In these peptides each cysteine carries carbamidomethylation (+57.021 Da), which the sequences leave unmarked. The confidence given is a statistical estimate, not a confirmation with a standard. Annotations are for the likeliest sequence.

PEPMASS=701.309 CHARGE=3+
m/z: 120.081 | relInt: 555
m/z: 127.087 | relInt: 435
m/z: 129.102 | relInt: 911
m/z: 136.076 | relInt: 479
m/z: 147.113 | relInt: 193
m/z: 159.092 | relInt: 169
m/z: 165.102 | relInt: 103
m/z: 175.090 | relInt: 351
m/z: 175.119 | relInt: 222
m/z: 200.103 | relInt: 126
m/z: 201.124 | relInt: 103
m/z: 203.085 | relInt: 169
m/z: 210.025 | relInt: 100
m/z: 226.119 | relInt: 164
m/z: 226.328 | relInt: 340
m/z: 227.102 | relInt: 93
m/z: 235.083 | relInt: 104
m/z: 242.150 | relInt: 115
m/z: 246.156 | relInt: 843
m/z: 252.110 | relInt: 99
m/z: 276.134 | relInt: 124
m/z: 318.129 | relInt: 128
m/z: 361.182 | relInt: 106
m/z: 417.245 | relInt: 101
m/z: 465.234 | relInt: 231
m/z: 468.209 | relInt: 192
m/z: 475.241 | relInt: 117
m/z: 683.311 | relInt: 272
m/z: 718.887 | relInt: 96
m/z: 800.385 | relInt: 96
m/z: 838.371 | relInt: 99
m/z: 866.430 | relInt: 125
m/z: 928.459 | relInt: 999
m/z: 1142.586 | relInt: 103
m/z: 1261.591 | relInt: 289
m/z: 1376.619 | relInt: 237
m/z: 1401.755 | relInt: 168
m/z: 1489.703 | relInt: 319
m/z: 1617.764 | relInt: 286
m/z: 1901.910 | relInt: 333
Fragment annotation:
136.076 immonium Y
838.371 y7
Proposed peptide: YEGSGDGGAAAQSLYVAN[Deamidated]HAY 45%
Observed mass: 2100.905 Da

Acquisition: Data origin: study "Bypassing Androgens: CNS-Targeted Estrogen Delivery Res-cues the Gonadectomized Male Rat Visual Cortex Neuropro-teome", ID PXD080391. Sample origin: Rattus norvegicus. Experimental condition: strain: Brown Norway; material: visual cortex; treatment: orchiectomy. enzyme=trypsin. The mass spectrometer used for acquisition was Orbitrap Exploris 480.